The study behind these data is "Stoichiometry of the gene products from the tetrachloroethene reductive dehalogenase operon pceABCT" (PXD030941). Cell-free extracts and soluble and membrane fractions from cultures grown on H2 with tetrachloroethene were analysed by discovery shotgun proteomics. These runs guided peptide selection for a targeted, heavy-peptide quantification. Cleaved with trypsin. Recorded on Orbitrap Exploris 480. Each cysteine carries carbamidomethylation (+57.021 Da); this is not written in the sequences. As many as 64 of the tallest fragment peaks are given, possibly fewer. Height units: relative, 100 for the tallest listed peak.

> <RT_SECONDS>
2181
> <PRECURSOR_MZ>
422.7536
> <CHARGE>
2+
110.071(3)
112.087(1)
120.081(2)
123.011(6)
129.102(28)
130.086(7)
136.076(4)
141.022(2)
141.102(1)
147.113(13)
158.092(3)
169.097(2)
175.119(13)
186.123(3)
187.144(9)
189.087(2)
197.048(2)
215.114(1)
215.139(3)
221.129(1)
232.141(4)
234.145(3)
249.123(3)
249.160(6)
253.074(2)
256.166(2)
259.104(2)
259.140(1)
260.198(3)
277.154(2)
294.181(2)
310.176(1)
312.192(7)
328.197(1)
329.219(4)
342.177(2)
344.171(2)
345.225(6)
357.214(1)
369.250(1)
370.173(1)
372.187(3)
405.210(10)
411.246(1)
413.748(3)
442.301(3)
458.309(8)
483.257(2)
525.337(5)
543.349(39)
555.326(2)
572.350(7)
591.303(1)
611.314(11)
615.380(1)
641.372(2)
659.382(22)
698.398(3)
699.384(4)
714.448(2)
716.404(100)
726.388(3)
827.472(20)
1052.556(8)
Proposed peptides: {"KGSNLLGR": 0.50, "KGSNILGR": 0.50}
What each peak is, taking the likeliest candidate: 716.404 (y_7), 659.382 (y_6), 175.119 (y_1), 458.309 (y_4), 572.350 (y_5), 345.225 (y_3), 699.384 (y_7-NH3), 232.141 (y_2), 186.123 (b_2), 698.398 (y_7-H2O), 413.748 (precursor-H2O^2+), 158.092 (y_1-NH3), 372.187 (GSNL internal), 169.097 (b_2-NH3), 555.326 (y_5-NH3), 641.372 (y_6-H2O), 259.104 (GSN internal), 483.257 (b_5-NH3), 370.173 (b_4-NH3), 328.197 (y_3-NH3), 112.087 (imm(R-NH3)), 215.114 (y_2-NH3)